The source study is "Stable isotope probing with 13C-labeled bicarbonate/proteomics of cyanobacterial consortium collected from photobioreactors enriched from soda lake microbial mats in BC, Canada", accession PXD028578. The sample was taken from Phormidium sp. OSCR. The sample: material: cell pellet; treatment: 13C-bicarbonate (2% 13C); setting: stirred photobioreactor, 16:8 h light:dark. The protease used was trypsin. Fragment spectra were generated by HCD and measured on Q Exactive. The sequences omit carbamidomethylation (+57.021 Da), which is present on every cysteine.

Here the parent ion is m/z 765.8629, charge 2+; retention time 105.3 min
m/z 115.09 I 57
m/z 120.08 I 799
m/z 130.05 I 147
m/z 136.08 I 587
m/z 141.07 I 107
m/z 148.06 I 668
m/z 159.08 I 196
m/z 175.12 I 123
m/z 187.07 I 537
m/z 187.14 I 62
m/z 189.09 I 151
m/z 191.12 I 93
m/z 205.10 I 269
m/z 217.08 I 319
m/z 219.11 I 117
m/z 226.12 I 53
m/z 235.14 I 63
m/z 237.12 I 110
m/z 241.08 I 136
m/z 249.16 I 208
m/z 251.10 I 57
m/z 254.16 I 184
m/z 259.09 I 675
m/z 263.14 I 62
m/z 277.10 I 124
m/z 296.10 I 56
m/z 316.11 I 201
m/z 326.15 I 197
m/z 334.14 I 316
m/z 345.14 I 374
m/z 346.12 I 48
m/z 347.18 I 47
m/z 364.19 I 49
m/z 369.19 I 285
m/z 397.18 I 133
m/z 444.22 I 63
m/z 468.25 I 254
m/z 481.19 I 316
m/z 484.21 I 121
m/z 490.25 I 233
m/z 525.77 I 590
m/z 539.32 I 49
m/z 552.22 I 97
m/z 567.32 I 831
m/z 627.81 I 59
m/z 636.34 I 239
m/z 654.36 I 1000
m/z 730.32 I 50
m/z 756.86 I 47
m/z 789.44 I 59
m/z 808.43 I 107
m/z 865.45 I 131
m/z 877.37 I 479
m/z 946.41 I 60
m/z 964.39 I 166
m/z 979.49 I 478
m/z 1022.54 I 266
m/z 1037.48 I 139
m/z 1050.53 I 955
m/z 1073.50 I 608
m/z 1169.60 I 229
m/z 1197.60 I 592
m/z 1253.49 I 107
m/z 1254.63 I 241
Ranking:
- RPDVVSPGGNAFGEE (99%)
Mods: none; Monoisotopic mass: 1529.7110 Da; Precursor error: +0.1 ppm; Share of listed intensity explained: 74%; Bonds covered: 12 of 14; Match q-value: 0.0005; Specificity: one end was not made by the enzyme; Order not shown by the fragments: R1-P2, P7-G8
Annotation: 654.36: b(6), 1050.53: b(11), 567.32: b(5), 120.08: immonium F, 259.09: y(2)-H2O, 148.06: y(1), 1197.60: b(12), 525.77: b(11)^2, 187.07: int(GE), 877.37: y(9), 979.49: b(10), 334.14: int(FGE), 481.19: y(4), 369.19: b(3), 205.10: int(FG), 1022.54: a(11), 468.25: b(4), 1254.63: b(13), 636.34: b(6)-H2O, 490.25: b(10)^2, 316.11: y(3)-H2O, 326.15: int(PGGN), 159.08: int(GE-CO), 254.16: b(2), 964.39: y(10), 130.05: y(1)-H2O, 397.18: int(PGGNA), 865.45: b(9), 277.10: y(2), 219.11: int(AF), 808.43: b(8), 191.12: int(AF-CO), 627.81: b(13)^2, 756.86: prec-H2O^2